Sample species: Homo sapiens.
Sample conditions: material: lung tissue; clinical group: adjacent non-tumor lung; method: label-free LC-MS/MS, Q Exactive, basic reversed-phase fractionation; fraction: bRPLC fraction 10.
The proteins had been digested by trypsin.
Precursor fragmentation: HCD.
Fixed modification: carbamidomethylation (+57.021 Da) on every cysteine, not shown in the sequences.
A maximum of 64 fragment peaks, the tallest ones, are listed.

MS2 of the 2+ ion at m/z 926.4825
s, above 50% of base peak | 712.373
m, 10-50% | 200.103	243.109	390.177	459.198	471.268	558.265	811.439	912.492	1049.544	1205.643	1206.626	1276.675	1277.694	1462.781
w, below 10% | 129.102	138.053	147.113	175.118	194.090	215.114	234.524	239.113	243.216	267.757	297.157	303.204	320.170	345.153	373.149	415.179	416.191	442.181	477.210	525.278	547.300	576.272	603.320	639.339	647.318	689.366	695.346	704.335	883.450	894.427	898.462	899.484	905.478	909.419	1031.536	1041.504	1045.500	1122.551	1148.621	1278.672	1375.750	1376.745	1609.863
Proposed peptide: [Carbamyl]-AQFSVAGVHTVPGSPQAR
Assignment confidence: probable, 90%
Mods: carbamylation on the N-terminus | Error: +6.3 ppm | Share of listed intensity explained: 81% | Cleavages seen: 12 of 17 | From protein: Tensin-1 (TNS1, Q9HBL0) | Protein positions: 1268-1285 | Precursor neutral mass: 1850.950 Da
Fragment annotation:
175.118,y1
200.103,int. QA
215.114,a2
239.113,int. HT
243.109,b2
297.157,int. PQA
373.149,b3-NH3
390.177,b3
459.198,b4-H2O
471.268,y4
477.210,b4
525.278,y10++
558.265,b5-H2O
576.272,b5
603.320,y12++
647.318,b6
695.346,y7-NH3
704.335,b7
712.373,y7
811.439,y8
912.492,y9
1031.536,y10-H2O
1041.504,b10
1049.544,y10
1122.551,b11-H2O
1148.621,y11
1205.643,y12
1276.675,y13
1375.750,y14
1462.781,y15
1609.863,y16